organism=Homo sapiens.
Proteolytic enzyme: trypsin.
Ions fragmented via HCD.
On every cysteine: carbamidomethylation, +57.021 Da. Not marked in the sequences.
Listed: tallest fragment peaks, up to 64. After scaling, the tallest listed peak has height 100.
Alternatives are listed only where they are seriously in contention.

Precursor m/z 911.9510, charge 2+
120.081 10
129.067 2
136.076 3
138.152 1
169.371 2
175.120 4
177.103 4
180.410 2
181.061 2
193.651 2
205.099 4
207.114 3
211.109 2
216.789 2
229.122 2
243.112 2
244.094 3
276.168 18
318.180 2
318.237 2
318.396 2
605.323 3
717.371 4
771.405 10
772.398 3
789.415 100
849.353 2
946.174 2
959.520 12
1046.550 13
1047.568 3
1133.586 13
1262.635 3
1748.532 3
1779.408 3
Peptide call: GFLN(+0.98)QESSGIPSSLETR
How sure: possible, 60%
Other possibilities: GFLNQ(+0.98)ESSGIPSSLETR - unlikely, 35%
The site of the modification is ambiguous.
Protein match: Polyunsaturated fatty acid lipoxygenase ALOX15B (ALOX15B, O15296)
Location: 519-535
Precursor neutral mass: 1821.887 Da
Peak labels under the best match:
789.42: y(7)+
276.17: y(2)+
1046.55: y(10)+
1133.59: y(11)+
959.52: y(9)+
771.41: y(7)-H2O+
120.08: immonium F
175.12: y(1)+
177.10: a(2)+
205.10: b(2)+
605.32: y(5)+
244.09: internal N(+0.98)Q
1262.64: y(12)+
318.18: b(3)+